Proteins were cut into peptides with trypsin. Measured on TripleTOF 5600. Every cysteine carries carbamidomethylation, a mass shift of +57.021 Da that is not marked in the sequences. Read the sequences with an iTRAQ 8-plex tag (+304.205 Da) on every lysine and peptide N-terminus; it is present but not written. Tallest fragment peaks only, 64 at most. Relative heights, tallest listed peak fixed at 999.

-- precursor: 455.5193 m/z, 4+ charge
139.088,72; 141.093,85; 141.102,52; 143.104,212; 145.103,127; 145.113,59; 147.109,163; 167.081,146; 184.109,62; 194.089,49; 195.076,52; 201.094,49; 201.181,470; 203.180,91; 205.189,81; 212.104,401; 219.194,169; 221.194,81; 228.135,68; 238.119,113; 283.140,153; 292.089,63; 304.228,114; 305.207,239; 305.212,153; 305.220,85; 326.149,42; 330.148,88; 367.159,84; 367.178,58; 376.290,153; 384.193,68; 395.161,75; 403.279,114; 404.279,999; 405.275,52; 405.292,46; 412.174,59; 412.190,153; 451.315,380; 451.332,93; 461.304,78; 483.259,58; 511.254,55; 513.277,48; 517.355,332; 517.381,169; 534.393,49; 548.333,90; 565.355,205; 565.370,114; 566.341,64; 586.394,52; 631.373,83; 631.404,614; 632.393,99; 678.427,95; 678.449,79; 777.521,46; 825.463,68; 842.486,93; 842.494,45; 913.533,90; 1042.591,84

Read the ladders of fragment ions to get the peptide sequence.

Precursor m/z 455.5193, charge 4+, neutral mass 1818.048 Da.

Take water plus a proton (19.018) as the start and read the y series from the C-terminus:
y1 451.315: +432.297 = K(+304.21)
y2 565.355: +114.040 = N
y3 678.449: +113.094 = L/I
y4 777.521: +99.072 = V
The last y ion falls 1041.53 short of MH+, which corresponds to an unread stretch

b series from the N-terminal end, starting value H+ (1.007):
b1 404.279: +403.272 = V with the terminal +304.21
b2 517.355: +113.076 = L/I
b3 631.404: +114.049 = N
b5 842.494: +211.090 = a gap that fits N + P (order open)
b6 913.533: +71.039 = A
b7 1042.591: +129.058 = E

So far the sequence reads VLN[211.090 Da]AEVLNK, with masses in place of the unread parts. Each L may be isoleucine.

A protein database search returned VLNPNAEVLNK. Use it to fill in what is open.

Gap 211.090 -> PN (211.096)
Total: 1818.082 Da calculated, 1818.048 Da from the precursor.

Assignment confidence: almost certain
Interpreted peaks: 451.315: y1+; 565.355: y2+; 678.449: y3+; 777.521: y4+; 404.279: b1+; 517.355: b2+; 631.404: b3+; 842.494: b5+; 913.533: b6+; 1042.591: b7+; 548.333: y2-NH3+; 825.463: b5-NH3+; 376.290: a1+; 283.140: int(PNA); 305.212: tag ion